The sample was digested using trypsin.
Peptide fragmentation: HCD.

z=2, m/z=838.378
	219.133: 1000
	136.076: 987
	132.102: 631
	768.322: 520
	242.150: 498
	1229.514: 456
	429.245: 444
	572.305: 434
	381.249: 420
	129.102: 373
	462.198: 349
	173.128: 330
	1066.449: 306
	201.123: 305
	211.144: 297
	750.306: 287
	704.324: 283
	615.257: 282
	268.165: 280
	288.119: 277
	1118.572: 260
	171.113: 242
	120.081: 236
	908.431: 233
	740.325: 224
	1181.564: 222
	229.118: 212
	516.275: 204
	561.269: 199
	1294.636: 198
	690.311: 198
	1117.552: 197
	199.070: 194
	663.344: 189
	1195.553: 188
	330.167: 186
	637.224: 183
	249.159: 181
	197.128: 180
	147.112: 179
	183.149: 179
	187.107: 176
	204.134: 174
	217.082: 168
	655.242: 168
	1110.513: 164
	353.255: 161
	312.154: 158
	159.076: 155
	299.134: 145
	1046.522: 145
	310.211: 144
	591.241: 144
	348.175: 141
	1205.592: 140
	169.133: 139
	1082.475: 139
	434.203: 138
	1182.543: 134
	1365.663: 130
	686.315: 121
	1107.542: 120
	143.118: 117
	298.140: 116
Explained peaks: y1 132.102, immonium Y 136.076, b2 159.076, y2-H2O 201.123, y2 219.133, b3 288.119, internal PSN 299.134, y3-H2O 330.167, y3 348.175, internal PSNY 462.198, internal PSNYV 561.269, b6-CH4SO 591.241, b6-H2O 637.224, b6 655.242, internal PSNYVE 690.311, b7-CH4SO 704.324, a7 740.325, b7-H2O 750.306, b7 768.322, y8 908.431, b10 1066.449, b11 1229.514
Proposed sequence: TGEYGM[Oxidation]LPSNYVESI (99%)
PTMs: oxidation on M6 | Monoisotopic mass: 1674.7447 Da | Share of listed intensity explained: 45%
Another precursor seems to contribute: LPVALASM[Oxidation]NVFSPQGK, 2+, precursor 837.95. Ions: y1 147.112, y2 204.134, b2 211.144, b3 310.211, b4 381.249, y4 429.245, y5 516.275, y6 663.344, y11 1181.564, y12 1294.636